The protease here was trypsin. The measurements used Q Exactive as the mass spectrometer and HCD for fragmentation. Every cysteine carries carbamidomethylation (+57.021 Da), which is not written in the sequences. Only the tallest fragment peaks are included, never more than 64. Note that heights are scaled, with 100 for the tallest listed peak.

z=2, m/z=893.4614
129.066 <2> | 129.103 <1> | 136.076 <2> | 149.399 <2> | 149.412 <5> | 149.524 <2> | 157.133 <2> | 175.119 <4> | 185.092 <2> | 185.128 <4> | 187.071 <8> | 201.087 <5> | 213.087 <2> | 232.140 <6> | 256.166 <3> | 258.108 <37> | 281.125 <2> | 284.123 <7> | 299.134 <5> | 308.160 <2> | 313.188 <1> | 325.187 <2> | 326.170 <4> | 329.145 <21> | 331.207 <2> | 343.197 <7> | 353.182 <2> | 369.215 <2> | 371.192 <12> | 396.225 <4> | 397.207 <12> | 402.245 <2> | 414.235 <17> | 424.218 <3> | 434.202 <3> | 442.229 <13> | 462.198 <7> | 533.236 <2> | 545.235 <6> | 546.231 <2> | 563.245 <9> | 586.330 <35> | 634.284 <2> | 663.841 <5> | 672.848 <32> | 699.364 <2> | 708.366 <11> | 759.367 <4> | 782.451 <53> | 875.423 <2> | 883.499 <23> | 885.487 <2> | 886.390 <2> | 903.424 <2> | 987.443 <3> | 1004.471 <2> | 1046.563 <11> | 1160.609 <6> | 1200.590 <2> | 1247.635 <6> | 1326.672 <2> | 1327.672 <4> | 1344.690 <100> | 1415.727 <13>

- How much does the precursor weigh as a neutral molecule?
  Take the m/z, subtract 1.00728, multiply what remains by 2, and you get 1784.908 Da.

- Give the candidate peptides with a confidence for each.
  {"GEALAPSNYTPVPSAVGR": "very high"}

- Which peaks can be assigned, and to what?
  imm. Y 136.076 | int AL-CO 157.133 | y1 175.119 | int PS 185.092 | int AL 185.128 | b2 187.071 | int EA 201.087 | y2 232.140 | int ALA 256.166 | b3 258.108 | int PSN-H2O 281.125 | int PSN 299.134 | y3 331.207 | a4 343.197 | b4-H2O 353.182 | int LAPS 369.215 | b4 371.192 | y4 402.245 | a5 414.235 | b5-H2O 424.218 | b5 442.229 | int PSNY 462.198 | int PSNYT 563.245 | y6 586.330 | y13-H2O 2+ 663.841 | y13 2+ 672.848 | y14-H2O 2+ 699.364 | y14 2+ 708.366 | y8 782.451 | a9 875.423 | y9 883.499 | b9-NH3 886.390 | b9 903.424 | b10-NH3 987.443 | b10 1004.471 | y10 1046.563 | y11 1160.609 | b12 1200.590 | y12 1247.635 | y13-H2O 1326.672 | y13-NH3 1327.672 | y13 1344.690 | y14 1415.727

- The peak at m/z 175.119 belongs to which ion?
  At m/z 175.119 the ion is y1, which denotes the last residue (R), charge 1+.

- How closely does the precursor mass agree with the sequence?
  The theoretical value, m/z 893.4601, yields a relative error of +1.4 ppm.

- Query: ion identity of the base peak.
  The annotation at m/z 1344.690 is y13, which stands for the last 13 residues (PSNYTPVPSAVGR), charge 1+.